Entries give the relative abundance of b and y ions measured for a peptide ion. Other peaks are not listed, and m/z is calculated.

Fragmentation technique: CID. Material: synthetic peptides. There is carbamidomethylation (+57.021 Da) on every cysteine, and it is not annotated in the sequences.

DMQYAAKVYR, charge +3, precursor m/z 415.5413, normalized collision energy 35
175.12(0.053) y1
219.13(0.227) y3^2
247.07(0.097) b2
283.18(0.030) y4^2
318.70(0.028) y5^2
338.18(0.043) y2
354.21(0.067) y6^2
375.13(0.038) b3
404.69(0.137) b7^2
435.75(0.313) y7^2
437.25(0.052) y3
454.22(0.011) b8^2
499.77(1.000) y8^2
535.75(0.014) b9^2
538.20(0.010) b4
565.29(0.055) y9^2
565.35(0.055) y4
609.23(0.011) b5
636.38(0.004) y5
680.27(0.007) b6
707.42(0.005) y6
808.37(0.002) b7
907.43(0.001) b8

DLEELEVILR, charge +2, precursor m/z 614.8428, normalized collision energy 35
175.12(0.039) y1
229.12(0.219) b2
288.20(0.586) y2
315.20(0.003) y5^2
358.16(0.230) b3
401.29(0.687) y3
436.27(0.002) y7^2
487.20(0.340) b4
500.36(0.894) y4
500.79(0.894) y8^2
557.33(0.023) y9^2
600.29(0.562) b5
629.40(1.000) y5
729.33(0.483) b6
742.48(0.688) y6
828.40(0.601) b7
871.52(0.725) y7
941.48(0.706) b8
1000.57(0.574) y8
1054.57(0.378) b9

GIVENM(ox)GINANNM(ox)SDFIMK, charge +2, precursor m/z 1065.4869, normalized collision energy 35
391.24(0.118) y3
399.22(0.019) b4
513.27(0.021) b5
538.31(0.218) y4
558.25(0.010) y9^2
593.77(0.003) y10^2
653.33(0.081) y5
660.30(0.094) b6
707.33(0.007) y12^2
717.32(0.036) b7
735.84(0.018) y13^2
740.36(0.187) y6
809.36(0.027) y14^2
830.41(0.250) b8
866.38(0.365) y15^2
887.40(0.128) y7
930.90(0.283) y16^2
944.45(0.105) b9
980.43(0.350) y17^2
1001.44(0.397) y8
1015.49(0.151) b10
1036.98(0.025) y18^2
1115.49(0.452) y9
1129.53(0.083) b11
1186.52(0.347) y10
1243.57(0.052) b12
1300.57(1.000) y11
1390.61(0.055) b13
1413.65(0.080) y12
1470.67(0.282) y13
1477.64(0.020) b14
1592.67(0.111) b15
1617.71(0.087) y14
1731.75(0.056) y15
1739.74(0.057) b16
1852.82(0.082) b17
1860.79(0.018) y16
1983.86(0.018) b18

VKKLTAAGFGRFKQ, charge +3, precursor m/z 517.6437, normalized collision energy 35
147.08(0.011) y1
228.17(0.110) b2
235.18(0.001) b4^2
275.17(0.008) y2
289.67(0.001) y4^2
318.18(0.009) y5^2
321.22(0.005) b6^2
356.27(0.035) b3
356.74(0.035) b7^2
385.25(0.011) b8^2
391.72(0.033) y6^2
420.23(0.053) y7^2
422.24(0.014) y3
455.75(0.056) y8^2
458.78(0.023) b9^2
469.35(0.108) b4
487.30(0.008) b10^2
491.27(0.073) y9^2
541.79(0.122) y10^2
565.35(0.017) b11^2
570.40(0.021) b5
578.34(0.009) y4
598.33(0.490) y11^2
635.36(0.082) y5
638.88(0.024) b12^2
641.43(0.032) b6
662.38(1.000) y12^2
702.93(0.461) b13^2
712.47(0.066) b7
726.43(0.088) y13^2
769.49(0.014) b8
782.43(0.032) y6
839.45(0.077) y7
910.49(0.026) y8
916.56(0.004) b9
973.58(0.001) b10
981.53(0.012) y9
1082.57(0.012) y10
1129.68(0.002) b11
1195.66(0.004) y11
1276.75(0.002) b12